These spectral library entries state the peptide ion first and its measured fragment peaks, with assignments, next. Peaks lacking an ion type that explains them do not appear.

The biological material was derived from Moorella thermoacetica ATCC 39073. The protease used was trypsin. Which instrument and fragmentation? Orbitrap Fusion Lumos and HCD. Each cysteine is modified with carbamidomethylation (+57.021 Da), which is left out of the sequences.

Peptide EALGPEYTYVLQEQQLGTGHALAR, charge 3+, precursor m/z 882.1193
- 136.076;30 (Y immonium)
- 155.082;23 (int. GP)
- 173.092;32 (a2)
- 175.119;29 (y1)
- 183.077;25 (b2-H2O)
- 201.088;48 (b2)
- 227.103;36 (int. PE)
- 242.150;12 (int. LQ)
- 246.155;21 (y2)
- 265.119;21 (int. YT)
- 284.125;31 (int. GPE)
- 296.160;14 (b3-H2O)
- 359.242;17 (y3)
- 364.188;14 (int. TYV)
- 390.164;22 (int. PEY)
- 430.278;15 (y4)
- 491.215;13 (int. PEYT)
- 567.329;21 (y5)
- 624.362;26 (y6)
- 704.869;13 (y13^2+)
- 725.411;19 (y7)
- 761.404;14 (y14^2+)
- 782.428;100 (y8)
- 895.511;60 (y9)
- 1023.572;38 (y10)
- 1134.602;12 (y11-NH3)
- 1151.633;34 (y11)
- 1280.676;47 (y12)
- 1408.722;36 (y13)
- 1521.815;43 (y14)
- 1620.866;13 (y15)
Posterior probability: 99%

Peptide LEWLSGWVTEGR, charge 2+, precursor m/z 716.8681
- 158.092;4 (y1-NH3)
- 159.092;65 (W immonium)
- 173.129;11 (int. LS-CO)
- 175.119;21 (y1)
- 201.123;10 (int. LS)
- 215.139;18 (a2)
- 232.141;18 (y2)
- 243.134;21 (b2)
- 258.143;5 (int. LSG)
- 429.214;18 (b3)
- 462.231;14 (y4)
- 561.300;17 (y5)
- 747.379;11 (y6)
- 804.401;35 (y7)
- 873.415;5 (y8-H2O)
- 891.433;100 (y8)
- 1004.518;39 (y9)
- 1190.596;24 (y10)
Posterior probability: 99%

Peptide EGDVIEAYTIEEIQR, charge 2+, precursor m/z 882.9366
- 136.076;6 (Y immonium)
- 169.061;6 (b2-H2O)
- 175.119;18 (y1)
- 213.159;6 (int. VI)
- 215.139;6 (int. TI)
- 243.133;13 (int. IE)
- 272.124;7 (int. GDV)
- 284.088;42 (b3-H2O)
- 286.150;6 (y2-NH3)
- 302.098;51 (b3)
- 303.177;9 (y2)
- 314.171;10 (int. IEA)
- 373.173;31 (a4)
- 383.156;16 (b4-H2O)
- 401.167;23 (b4)
- 416.262;13 (y3)
- 496.241;8 (b5-H2O)
- 545.303;19 (y4)
- 674.348;21 (y5)
- 787.432;22 (y6)
- 888.479;54 (y7)
- 1051.542;68 (y8)
- 1122.580;74 (y9)
- 1233.614;15 (y10-H2O)
- 1251.622;100 (y10)
- 1364.703;48 (y11)
Posterior probability: 99%